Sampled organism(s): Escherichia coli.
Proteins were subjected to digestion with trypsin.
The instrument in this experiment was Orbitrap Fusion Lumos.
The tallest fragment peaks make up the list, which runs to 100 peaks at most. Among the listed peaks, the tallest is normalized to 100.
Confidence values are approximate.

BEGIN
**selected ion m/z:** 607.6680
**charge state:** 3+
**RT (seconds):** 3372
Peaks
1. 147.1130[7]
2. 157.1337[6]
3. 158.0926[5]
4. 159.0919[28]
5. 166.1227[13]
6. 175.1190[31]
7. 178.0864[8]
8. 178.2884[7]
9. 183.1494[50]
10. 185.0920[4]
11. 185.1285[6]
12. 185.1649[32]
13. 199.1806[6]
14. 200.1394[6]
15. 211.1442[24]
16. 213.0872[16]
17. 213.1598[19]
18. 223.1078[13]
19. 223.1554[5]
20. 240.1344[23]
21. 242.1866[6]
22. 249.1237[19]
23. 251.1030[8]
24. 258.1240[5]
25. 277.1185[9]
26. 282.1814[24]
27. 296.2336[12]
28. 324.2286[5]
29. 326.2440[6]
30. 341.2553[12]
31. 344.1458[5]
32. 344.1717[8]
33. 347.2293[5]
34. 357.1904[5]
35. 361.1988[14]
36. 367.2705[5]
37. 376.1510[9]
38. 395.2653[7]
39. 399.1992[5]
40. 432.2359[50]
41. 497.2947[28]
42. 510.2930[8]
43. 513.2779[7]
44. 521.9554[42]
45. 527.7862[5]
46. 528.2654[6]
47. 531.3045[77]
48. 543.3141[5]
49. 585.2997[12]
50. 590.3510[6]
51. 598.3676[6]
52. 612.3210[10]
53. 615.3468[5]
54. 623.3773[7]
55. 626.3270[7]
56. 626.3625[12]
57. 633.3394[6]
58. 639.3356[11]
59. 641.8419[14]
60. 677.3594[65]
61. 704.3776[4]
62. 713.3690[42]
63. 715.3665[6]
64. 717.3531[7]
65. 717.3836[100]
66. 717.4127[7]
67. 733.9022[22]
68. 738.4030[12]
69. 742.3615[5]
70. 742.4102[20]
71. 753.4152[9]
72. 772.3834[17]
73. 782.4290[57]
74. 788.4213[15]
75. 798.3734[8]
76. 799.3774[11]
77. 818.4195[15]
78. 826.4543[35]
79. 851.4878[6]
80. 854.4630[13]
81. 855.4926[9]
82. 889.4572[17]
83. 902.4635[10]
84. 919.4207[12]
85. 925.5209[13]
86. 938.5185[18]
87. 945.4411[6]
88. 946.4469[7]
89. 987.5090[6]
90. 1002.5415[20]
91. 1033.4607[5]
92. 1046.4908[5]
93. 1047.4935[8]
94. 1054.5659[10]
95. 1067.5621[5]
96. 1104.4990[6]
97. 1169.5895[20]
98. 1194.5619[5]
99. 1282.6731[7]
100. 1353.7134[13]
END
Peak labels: y1 +R (175.1190); y4 +GHK (497.2947); y5 +D (612.3210); y6 +T (713.3690); y6++ (357.1904); y7 +I (826.4543); y8 +V (925.5209); y9 +E (1054.5659); y9++ (527.7862); y10 +D (1169.5895); y10++ (585.2997); y11 +L (1282.6731); y11++ (641.8419); y12 +A (1353.7134); y12++ (677.3594); y13++ +I (733.9022); y14++ +P (782.4290); y14+++ (521.9554); y1-NH3 (158.0926); b3-H2O (240.1344); int(PIA) (282.1814); int(LPI) (324.2286); int(DEV) (344.1458); int(LPIA) (395.2653); int(PIALD) (510.2930); int(PIALDE) (639.3356)
Ranked matches:
* GSLPIALDEVITDGHKR 99%
PTMs: none
Theoretical neutral mass: 1819.9792 Da
Matched intensity: 35%
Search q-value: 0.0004
From protein: Bifunctional aldehyde-alcohol dehydrogenase AdhE (adhE, P0A9Q8)
Location: 465-481
Stretches of unproven order: G1-L3, G14-K16